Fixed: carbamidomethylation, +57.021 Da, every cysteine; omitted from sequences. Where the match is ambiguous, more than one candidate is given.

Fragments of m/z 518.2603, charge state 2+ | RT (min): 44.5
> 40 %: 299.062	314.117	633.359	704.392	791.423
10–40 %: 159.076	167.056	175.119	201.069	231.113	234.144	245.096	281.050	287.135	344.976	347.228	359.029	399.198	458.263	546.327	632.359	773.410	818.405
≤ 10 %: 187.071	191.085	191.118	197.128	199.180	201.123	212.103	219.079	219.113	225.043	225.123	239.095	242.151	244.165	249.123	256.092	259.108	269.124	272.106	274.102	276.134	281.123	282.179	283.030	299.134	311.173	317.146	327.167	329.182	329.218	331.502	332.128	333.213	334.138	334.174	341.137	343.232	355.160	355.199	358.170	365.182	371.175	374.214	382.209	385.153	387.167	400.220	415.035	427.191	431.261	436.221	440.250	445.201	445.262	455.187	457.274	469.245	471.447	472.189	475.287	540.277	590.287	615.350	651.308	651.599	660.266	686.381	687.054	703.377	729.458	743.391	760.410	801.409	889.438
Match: [Acetyl]-AMSASAQLSK
Confidence: 0.99
Mods: acetylation on the N-terminus; Calculated mass: 1034.5066 Da; Precursor error: -0.6 ppm; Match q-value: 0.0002; Precursor neutral mass: 1034.506 Da
Ions assigned:
* 234.144 = y2
* 245.096 = b2
* 269.124 = internal SAQ-H2O
* 287.135 = internal SAQ
* 311.173 = internal QLS-H2O
* 314.117 = b3-H2O
* 317.146 = internal SASA
* 329.182 = internal QLS
* 329.218 = y3-H2O
* 332.128 = b3
* 347.228 = y3
* 358.170 = internal ASAQ
* 385.153 = b4-H2O
* 400.220 = internal SAQL
* 457.274 = y4-H2O
* 458.263 = y4-NH3
* 472.189 = b5-H2O
* 475.287 = y4
* 546.327 = y5
* 615.350 = y6-H2O
* 633.359 = y6
* 686.381 = y7-H2O
* 704.392 = y7
* 773.410 = y8-H2O
* 791.423 = y8

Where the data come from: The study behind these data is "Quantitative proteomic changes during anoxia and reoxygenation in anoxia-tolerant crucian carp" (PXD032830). The sample: organism: Carassius carassius. Proteins were cut into peptides with trypsin. The spectra were recorded on Q Exactive.